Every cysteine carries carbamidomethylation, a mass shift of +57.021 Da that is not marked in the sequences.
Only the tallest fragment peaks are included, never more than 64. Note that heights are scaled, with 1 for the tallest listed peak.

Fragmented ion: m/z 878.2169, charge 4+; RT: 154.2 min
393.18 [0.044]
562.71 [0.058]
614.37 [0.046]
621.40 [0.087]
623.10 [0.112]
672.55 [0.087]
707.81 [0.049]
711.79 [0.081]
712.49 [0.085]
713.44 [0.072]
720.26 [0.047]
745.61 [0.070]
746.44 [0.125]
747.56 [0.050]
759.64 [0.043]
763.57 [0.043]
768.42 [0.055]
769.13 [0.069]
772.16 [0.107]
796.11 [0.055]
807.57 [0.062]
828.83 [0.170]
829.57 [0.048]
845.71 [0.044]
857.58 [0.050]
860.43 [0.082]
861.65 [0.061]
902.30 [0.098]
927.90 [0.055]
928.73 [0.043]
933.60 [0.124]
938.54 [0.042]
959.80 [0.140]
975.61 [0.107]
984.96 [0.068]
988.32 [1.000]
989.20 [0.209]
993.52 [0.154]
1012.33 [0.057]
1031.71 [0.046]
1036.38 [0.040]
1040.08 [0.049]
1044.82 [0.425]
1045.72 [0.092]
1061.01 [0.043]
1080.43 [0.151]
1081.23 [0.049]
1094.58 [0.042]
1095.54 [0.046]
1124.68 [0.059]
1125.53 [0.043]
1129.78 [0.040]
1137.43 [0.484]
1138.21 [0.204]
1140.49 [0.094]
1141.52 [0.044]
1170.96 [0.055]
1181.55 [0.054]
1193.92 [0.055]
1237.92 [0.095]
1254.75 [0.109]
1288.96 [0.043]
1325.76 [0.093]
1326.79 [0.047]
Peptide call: VKLEDQPQWINALGDFIQAVPERVDALVMSK
Certainty: 0.50
Competing matches: VKLEDQPQWLNALGDFIQAVPERVDALVMSK (confidence 0.50)
I/L variants: identical fragment masses.
Neutral mass: 3508.838 Da
Fragment annotation, taking the likeliest candidate: 623.10 -> y11^2, 672.55 -> y12^2, 711.79 -> b12^2, 746.44 -> y7-17, 747.56 -> y7-17+i, 768.42 -> b13^2, 772.16 -> y14^2, 828.83 -> y15^2, 902.30 -> y16^2, 933.60 -> y25^3, 938.54 -> b8, 959.80 -> y17^2, 975.61 -> b17-18^2, 988.32 -> y18^2, 1044.82 -> y19^2, 1080.43 -> y20^2, 1137.43 -> y21^2, 1193.92 -> y22^2, 1237.92 -> b22-18^2 or b10, 1325.76 -> y12-18

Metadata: Species: Staphylococcus aureus subsp. aureus str. Newman. The proteins had been digested by trypsin. Peptide fragmentation: CID. Expect fragment mass errors of up to 0.5 m/z.